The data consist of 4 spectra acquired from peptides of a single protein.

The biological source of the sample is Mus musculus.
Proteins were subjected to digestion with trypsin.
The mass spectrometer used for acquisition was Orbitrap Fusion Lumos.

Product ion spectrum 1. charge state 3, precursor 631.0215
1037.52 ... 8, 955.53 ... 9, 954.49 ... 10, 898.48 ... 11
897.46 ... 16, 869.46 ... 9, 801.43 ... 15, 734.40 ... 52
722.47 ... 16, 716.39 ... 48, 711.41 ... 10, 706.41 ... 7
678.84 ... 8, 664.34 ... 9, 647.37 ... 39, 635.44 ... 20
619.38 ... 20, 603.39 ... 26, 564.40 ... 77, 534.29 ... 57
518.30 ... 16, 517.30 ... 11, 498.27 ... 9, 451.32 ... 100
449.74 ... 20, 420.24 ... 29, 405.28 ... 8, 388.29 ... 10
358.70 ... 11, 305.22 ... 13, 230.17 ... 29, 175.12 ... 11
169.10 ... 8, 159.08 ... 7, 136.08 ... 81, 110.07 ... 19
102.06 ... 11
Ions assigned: 136.08 [imm Y], 159.08 [int. GT], 305.22 [tag ion], 420.24 [b1], 451.32 [y1], 534.29 [b2], 564.40 [y2], 619.38 [a3], 635.44 [y3], 647.37 [b3], 706.41 [a4], 716.39 [b4-H2O], 722.47 [y4], 734.40 [b4], 897.46 [b5], 954.49 [b6], 1037.52 [b7-H2O]
Match: [TMTpro]-DNISYGTNSALK[TMTpro]
Posterior probability: 99%

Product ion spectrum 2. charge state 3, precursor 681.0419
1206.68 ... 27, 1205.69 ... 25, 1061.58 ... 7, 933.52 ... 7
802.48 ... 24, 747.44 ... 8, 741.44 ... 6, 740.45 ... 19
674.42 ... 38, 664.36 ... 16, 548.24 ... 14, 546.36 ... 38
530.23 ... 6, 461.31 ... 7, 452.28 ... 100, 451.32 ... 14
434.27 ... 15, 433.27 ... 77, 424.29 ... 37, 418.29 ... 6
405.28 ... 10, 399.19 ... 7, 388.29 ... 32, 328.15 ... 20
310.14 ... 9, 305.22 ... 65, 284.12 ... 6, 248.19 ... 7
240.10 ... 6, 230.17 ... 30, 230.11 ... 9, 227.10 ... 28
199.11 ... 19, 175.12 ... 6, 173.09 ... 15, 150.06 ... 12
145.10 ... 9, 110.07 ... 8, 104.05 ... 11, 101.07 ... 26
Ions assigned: 101.07 [imm Q], 104.05 [imm M], 150.06 [y1], 305.22 [tag ion], 310.14 [int. PET-H2O], 328.15 [int. PET], 399.19 [int. PETA], 405.28 [a1], 433.27 [b1], 530.23 [y5-H2O], 546.36 [b2], 548.24 [y5], 674.42 [b3], 747.44 [b7++], 802.48 [b4], 933.52 [b5], 1061.58 [b6]
Match: [TMTpro]-QIQQMQK[TMTpro]PETAM
Posterior probability: 99%

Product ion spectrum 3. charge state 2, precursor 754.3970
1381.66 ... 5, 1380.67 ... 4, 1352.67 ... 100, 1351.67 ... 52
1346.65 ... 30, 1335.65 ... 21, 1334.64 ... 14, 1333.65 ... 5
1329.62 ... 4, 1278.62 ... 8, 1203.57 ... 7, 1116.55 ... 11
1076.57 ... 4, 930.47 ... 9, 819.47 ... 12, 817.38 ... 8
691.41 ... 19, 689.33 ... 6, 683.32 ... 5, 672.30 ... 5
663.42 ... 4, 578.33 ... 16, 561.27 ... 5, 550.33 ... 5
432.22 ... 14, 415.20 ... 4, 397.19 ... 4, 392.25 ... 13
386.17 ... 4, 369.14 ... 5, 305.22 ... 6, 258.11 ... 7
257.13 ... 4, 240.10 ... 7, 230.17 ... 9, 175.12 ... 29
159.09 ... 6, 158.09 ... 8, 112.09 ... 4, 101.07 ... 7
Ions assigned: 101.07 [imm Q], 112.09 [imm R-NH3], 158.09 [y1-NH3], 159.09 [imm W], 175.12 [y1], 305.22 [tag ion], 386.17 [int. QQE], 392.25 [b1], 415.20 [y3-NH3], 432.22 [y3], 550.33 [a2], 561.27 [y4], 578.33 [b2], 663.42 [a3], 672.30 [y5-NH3], 689.33 [y5], 691.41 [b3], 817.38 [y6], 819.47 [b4], 930.47 [y7], 1076.57 [b6], 1116.55 [y8]
Match: [TMTpro]-SWLQQEQER
Posterior probability: 99%

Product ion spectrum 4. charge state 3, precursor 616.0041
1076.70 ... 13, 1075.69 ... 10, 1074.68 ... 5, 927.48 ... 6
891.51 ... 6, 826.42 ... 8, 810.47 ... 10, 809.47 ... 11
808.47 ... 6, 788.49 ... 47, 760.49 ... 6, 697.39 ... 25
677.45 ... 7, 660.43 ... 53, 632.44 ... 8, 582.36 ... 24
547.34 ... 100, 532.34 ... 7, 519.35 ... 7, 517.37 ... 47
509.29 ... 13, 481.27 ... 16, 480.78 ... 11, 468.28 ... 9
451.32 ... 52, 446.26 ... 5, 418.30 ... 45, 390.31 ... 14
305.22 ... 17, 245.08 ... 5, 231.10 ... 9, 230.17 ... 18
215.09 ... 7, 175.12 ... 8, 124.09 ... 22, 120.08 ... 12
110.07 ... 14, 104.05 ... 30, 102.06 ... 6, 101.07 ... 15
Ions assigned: 101.07 [imm Q], 102.06 [imm E], 104.05 [imm M], 231.10 [int. TE], 245.08 [int. ED], 305.22 [tag ion], 390.31 [a1], 418.30 [b1], 451.32 [y1], 519.35 [a2], 547.34 [b2], 582.36 [y2], 632.44 [a3], 660.43 [b3], 697.39 [y3], 760.49 [a4], 788.49 [b4], 927.48 [y5]
Match: [TMTpro]-LELQMTEDMK[TMTpro]
Posterior probability: 99%

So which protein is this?
Protein FAM81A (Fam81a, Q3UXZ6).

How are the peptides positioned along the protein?
DNISYGTNSALK (105-116), SWLQQEQER (231-239), LELQMTEDMK (306-315), QIQQMQKPETAM (353-364).

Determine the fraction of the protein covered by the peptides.
43 of 364 residues, which is 12%.